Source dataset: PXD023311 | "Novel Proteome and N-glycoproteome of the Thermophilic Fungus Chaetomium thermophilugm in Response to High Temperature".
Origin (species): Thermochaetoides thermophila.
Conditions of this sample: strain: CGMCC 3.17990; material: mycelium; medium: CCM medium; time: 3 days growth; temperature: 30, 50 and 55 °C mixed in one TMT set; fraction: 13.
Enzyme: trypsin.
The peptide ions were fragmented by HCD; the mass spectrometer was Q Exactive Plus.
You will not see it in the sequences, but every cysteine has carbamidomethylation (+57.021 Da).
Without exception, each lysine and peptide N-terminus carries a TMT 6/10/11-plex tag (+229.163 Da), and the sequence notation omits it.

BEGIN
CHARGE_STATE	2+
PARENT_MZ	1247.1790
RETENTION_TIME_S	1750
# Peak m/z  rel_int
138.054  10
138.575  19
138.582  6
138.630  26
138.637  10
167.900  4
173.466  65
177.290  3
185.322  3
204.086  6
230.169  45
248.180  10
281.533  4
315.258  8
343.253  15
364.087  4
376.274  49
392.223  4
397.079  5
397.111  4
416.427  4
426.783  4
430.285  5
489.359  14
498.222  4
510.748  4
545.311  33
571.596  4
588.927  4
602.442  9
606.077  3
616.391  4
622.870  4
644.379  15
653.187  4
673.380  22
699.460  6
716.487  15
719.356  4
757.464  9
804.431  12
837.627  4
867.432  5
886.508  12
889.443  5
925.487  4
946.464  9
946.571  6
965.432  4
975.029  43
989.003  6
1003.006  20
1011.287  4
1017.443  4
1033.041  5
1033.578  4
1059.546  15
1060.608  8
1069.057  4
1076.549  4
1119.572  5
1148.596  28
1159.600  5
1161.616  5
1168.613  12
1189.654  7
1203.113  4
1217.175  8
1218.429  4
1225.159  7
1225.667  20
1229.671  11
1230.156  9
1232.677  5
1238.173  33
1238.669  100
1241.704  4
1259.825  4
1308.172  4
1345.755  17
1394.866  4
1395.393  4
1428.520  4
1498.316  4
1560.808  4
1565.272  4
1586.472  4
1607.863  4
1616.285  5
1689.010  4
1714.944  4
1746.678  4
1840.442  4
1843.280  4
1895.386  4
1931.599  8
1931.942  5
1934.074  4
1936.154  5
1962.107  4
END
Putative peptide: ISDVIEFDRENTENLIK (secure, 99%)
Modifications: only the fixed ones
Formula: C104[13C]8H183N25[15N]2O36
Theoretical neutral mass: 2492.3528 Da
Error: -3.8 ppm
Matched intensity: 56%
From protein: T-complex protein 1 subunit epsilon (CTHT_0044220, G0S918)
Residues: 157-173
Species: Chaetomium thermophilum
Order not shown by the fragments: T12-E13
Assigned peaks: 230.169 (intact tag), 315.258 (a1), 343.253 (b1), 376.274 (y1), 430.285 (b2), 489.359 (y2), 545.311 (b3), 602.442 (y3), 644.379 (b4), 673.380 (y9^2), 699.460 (y4-17), 716.487 (y4), 757.464 (b5), 804.431 (y11^2), 886.508 (b6), 889.443 (b13^2), 925.487 (y13^2), 946.464 (b14^2), 946.571 (y6), 975.029 (y14^2), 1003.006 (b15^2), 1033.578 (b7), 1059.546 (b16^2), 1060.608 (y7), 1148.596 (b8), 1189.654 (y8), 1238.173 (parent-18^2), 1238.669 (parent-17^2), 1345.755 (y9), 1607.863 (y11)